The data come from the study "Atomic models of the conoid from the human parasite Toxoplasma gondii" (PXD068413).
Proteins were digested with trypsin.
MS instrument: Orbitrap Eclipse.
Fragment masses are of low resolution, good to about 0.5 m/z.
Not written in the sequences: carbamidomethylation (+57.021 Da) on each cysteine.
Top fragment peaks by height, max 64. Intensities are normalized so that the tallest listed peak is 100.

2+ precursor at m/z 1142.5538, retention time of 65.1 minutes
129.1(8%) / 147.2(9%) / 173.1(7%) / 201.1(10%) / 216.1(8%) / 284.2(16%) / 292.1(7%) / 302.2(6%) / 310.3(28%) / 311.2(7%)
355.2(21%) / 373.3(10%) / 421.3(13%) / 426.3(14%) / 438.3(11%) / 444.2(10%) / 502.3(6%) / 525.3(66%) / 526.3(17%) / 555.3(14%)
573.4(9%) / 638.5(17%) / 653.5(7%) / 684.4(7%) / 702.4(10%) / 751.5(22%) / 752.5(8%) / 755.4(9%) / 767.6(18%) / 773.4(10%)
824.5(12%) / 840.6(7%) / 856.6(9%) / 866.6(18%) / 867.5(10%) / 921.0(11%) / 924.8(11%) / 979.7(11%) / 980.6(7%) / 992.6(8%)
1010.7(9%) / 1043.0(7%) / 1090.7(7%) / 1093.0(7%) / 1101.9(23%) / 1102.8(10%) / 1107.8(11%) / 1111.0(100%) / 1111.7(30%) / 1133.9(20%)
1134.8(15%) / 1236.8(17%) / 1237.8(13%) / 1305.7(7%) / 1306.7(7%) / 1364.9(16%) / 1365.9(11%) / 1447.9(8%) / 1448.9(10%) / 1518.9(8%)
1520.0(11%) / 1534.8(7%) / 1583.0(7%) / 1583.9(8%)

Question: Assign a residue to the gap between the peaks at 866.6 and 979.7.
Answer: Measured gap 113.1 versus residue mass 113.1: a match to leucine or isoleucine (L/I).

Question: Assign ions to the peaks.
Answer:
- 147.2: y1
- 310.3: y2
- 438.3: y3
- 525.3: y4
- 638.5: y5
- 751.5: y6
- 866.6: y7
- 979.7: y8
- 1107.8: y9
- 1236.8: y10
- 1364.9: y11
- 1583.0: y13
- 856.6: y14++
- 921.0: y15++
- 201.1: b2
- 302.2: b3
- 373.3: b4
- 444.2: b5
- 573.4: b6
- 702.4: b7
- 773.4: b8
- 1305.7: b12
- 653.5: b12++
- 767.6: b14++
- 292.1: y2-H2O
- 421.3: y3-NH3
- 1090.7: y9-NH3
- 284.2: b3-H2O
- 355.2: b4-H2O
- 426.3: b5-H2O
- 555.3: b6-H2O
- 684.4: b7-H2O
- 755.4: b8-H2O
- 173.1: a2
- 1133.9: parent-H2O++
- 526.3: y4 iso1
- 752.5: y6 iso1
- 867.5: y7 iso1
- 980.6: y8 iso1
- 1237.8: y10 iso1
- 1306.7: b12 iso1
- 1365.9: y11 iso1
- 1583.9: y13 iso1

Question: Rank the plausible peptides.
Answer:
#1 EATAAEEAM(+15.99)KEQIDLISQYK - confident

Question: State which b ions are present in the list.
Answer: b2, b3, b4, b5, b6, b7, b8, b12 and b14.

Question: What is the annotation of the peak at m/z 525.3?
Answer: Peak at m/z 525.3, assigned y4: the last 4 residues (SQYK), charge 1+.

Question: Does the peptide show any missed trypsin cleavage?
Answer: 1, located after K10.